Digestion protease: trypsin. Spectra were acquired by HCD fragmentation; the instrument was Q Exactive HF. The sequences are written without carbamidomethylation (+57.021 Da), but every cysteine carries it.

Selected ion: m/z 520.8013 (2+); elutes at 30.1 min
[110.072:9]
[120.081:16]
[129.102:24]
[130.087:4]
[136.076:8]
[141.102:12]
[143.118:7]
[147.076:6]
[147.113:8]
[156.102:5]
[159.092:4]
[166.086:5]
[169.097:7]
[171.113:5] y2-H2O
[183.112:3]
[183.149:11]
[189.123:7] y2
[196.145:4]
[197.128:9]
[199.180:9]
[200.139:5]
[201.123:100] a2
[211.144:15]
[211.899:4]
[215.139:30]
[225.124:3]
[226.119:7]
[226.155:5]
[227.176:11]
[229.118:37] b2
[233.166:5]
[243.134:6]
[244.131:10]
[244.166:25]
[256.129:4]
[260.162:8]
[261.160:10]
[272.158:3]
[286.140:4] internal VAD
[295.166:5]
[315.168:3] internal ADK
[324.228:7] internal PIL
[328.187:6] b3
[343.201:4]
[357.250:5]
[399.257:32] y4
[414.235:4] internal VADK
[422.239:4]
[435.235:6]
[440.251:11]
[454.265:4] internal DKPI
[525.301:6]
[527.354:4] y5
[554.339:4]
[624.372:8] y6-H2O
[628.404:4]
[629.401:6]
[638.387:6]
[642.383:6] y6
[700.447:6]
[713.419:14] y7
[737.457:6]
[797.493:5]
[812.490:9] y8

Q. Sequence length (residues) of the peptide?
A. Peptide length = 10 residues.

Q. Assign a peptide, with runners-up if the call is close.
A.
- DIVADKPILG - very strong, 99%